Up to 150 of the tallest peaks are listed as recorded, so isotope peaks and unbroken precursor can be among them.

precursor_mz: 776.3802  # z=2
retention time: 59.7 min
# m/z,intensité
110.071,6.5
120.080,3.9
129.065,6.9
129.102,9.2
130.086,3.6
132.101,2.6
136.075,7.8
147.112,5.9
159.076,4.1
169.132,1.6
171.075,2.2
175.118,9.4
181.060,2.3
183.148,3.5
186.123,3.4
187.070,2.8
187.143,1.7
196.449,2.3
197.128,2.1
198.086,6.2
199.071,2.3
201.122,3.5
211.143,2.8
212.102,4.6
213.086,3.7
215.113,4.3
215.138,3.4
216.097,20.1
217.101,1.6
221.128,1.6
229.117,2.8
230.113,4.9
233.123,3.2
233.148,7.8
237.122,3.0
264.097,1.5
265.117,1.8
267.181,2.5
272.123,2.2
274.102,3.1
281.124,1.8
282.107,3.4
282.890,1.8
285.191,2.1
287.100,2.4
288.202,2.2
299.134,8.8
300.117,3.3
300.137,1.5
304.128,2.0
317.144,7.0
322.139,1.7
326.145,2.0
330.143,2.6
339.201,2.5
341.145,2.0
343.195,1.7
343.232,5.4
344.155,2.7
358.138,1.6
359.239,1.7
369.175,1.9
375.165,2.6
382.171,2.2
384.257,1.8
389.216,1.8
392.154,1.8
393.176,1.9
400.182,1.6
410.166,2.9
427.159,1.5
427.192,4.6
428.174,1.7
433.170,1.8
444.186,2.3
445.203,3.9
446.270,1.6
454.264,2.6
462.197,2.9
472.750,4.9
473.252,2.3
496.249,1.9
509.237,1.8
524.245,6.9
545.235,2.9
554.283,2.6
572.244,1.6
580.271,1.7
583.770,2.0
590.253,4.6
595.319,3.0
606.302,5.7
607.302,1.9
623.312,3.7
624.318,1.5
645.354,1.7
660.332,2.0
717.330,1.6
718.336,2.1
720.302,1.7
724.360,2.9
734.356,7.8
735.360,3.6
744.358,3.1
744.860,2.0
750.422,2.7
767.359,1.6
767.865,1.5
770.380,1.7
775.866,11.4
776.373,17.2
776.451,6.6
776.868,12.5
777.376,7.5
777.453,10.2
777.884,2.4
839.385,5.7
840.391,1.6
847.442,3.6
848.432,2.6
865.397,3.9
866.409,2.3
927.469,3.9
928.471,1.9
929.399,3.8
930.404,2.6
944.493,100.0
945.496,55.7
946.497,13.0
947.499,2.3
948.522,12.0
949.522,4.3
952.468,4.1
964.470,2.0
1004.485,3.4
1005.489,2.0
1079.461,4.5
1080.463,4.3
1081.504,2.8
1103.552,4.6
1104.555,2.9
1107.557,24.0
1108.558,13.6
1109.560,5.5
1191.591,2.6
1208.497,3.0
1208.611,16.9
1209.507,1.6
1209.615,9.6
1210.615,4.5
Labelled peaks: 175.118 = y1 +R; 288.202 = y2 +L; 359.239 = y3 +A; 446.270 = y4 +S; 606.302 = y5 +C[Carbamidomethyl]; 734.356 = y6 +Q; 847.442 = y7 +I; 944.493 = y8 +P; 472.750 = y8²⁺; 1107.557 = y9 +Y; 554.283 = y9²⁺; 1208.611 = y10 +T; 129.065 = b2 +GA; 216.097 = b3 +S; 344.155 = b4 +Q; 445.203 = b5 +T; 717.330 = y6-NH3; 927.469 = y8-NH3; 198.086 = b3-H2O; 326.145 = b4-H2O; 427.192 = b5-H2O; 428.174 = b5-NH3; 590.253 = b6-H2O; 159.076 = AS internal; 183.148 = PI-CO internal; 211.143 = PI internal; 212.102 = QT-H2O internal; 230.113 = QT internal; 237.122 = TY-CO internal; 265.117 = TY internal; 299.134 = SQT-H2O internal; 317.144 = SQT internal; 339.201 = PIQ internal; 375.165 = QTY-H2O internal; 393.176 = QTY internal; 136.075 = immonium Y; 217.101 = b3+i; 300.137 = SQT-H2O internal+i; 473.252 = y8²⁺+i; 607.302 = y5+i; 735.360 = y6+i; 928.471 = y8-NH3+i; 945.496 = y8+i; 946.497 = y8+2i; 947.499 = y8+3i; 1108.558 = y9+i; 1109.560 = y9+2i; 1209.615 = y10+i; 1210.615 = y10+2i
Best candidate: GASQTYPIQC[Carbamidomethyl]SALR (0.99)
Modifications: carbamidomethylation on C10
Molecular formula: C65H106N20O22S
Precursor mass error: -3.4 ppm
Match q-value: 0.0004
From protein: Eukaryotic translation initiation factor 5A (eif5a2, A0A671YVD4)
Position in protein: 14-27
Species: Sparus aurata
Observed mass: 1550.746 Da
Stretches of unproven order: G1-A2

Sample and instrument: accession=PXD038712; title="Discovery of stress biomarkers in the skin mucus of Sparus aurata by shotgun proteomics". Organism(s): Sparus aurata. enzyme=trypsin. The data come from Q Exactive.